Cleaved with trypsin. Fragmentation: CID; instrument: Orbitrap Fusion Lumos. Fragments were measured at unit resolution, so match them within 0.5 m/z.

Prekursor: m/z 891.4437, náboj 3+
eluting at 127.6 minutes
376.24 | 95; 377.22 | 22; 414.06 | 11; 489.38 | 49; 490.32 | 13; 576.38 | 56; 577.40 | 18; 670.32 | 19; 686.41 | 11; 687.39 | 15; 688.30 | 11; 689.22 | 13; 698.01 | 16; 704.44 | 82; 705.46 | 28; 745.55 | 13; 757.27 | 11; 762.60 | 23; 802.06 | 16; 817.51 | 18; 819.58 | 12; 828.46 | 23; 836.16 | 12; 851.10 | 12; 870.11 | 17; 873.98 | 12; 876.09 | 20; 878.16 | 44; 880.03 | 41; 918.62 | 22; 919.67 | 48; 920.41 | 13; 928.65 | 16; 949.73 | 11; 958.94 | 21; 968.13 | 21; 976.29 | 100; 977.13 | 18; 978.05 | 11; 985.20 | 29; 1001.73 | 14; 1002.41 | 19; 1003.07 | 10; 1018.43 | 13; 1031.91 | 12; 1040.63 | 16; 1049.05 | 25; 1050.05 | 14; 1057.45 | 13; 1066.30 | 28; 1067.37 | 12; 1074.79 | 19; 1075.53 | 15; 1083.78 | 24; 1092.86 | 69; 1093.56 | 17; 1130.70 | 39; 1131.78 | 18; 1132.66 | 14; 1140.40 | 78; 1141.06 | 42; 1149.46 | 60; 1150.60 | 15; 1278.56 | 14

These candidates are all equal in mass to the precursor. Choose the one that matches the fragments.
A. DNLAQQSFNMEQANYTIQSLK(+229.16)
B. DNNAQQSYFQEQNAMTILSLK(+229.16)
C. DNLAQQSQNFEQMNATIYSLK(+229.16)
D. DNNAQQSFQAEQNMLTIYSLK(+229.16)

Final answer: A, DNLAQQSFNMEQANYTIQSLK(+229.16).

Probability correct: 0.99
Matched peaks:
376.24 → y_1
489.38 → y_2
576.38 → y_3
704.44 → y_4
817.51 → y_5
918.62 → y_6
698.01 → y_10++
762.60 → y_11++
958.94 → y_14++
1066.30 → y_16++
670.32 → b_6
757.27 → b_7
1018.43 → b_9
1149.46 → b_10
1278.56 → b_11
878.16 → b_15++
928.65 → b_16++
985.20 → b_17++
1049.05 → b_18++
1092.86 → b_19++
686.41 → y_4-H2O
687.39 → y_4-NH3
919.67 → b_16-H2O++
377.22 → y_1 iso1
490.32 → y_2 iso1
577.40 → y_3 iso1
705.46 → y_4 iso1
1150.60 → b_10 iso1